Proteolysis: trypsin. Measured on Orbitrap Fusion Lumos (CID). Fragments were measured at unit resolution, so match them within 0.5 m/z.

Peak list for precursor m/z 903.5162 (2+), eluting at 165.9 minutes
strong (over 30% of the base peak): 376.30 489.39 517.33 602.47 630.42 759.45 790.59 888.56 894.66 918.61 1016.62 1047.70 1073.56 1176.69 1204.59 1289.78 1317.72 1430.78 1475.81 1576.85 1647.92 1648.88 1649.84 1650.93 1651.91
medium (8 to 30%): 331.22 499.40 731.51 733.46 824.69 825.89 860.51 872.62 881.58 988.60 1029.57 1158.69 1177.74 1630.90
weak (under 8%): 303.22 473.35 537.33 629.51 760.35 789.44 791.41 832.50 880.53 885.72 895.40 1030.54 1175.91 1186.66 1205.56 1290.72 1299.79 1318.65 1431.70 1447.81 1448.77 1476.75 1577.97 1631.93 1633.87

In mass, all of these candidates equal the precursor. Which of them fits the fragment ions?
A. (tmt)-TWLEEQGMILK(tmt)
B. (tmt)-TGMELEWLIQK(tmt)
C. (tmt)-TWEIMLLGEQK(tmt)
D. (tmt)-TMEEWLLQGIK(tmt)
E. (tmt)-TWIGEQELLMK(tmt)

A, peptide (tmt)-TWLEEQGMILK(tmt). Matched b and y fragment ions: 20 for A, 5 for B, 8 for C, 6 for D and 12 for E.

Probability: 99%
Annotation:
m/z 303.22: a1
m/z 331.22: b1
m/z 376.30: y1
m/z 489.39: y2
m/z 499.40: b2-H2O
m/z 517.33: b2
m/z 602.47: y3
m/z 630.42: b3
m/z 731.51: a4
m/z 733.46: y4
m/z 759.45: b4
m/z 760.35: b4 M+1
m/z 790.59: y5
m/z 791.41: y5 M+1
m/z 860.51: a5
m/z 888.56: b5
m/z 894.66: precursor-H2O++
m/z 918.61: y6
m/z 988.60: a6
m/z 1016.62: b6
m/z 1029.57: y7-H2O
m/z 1047.70: y7
m/z 1073.56: b7
m/z 1158.69: y8-H2O
m/z 1176.69: y8
m/z 1177.74: y8 M+1
m/z 1186.66: b8-H2O
m/z 1204.59: b8
m/z 1205.56: b8 M+1
m/z 1289.78: y9
m/z 1290.72: y9 M+1
m/z 1299.79: b9-H2O
m/z 1317.72: b9
m/z 1318.65: b9 M+1
m/z 1430.78: b10
m/z 1431.70: b10 M+1
m/z 1475.81: y10
m/z 1476.75: y10 M+1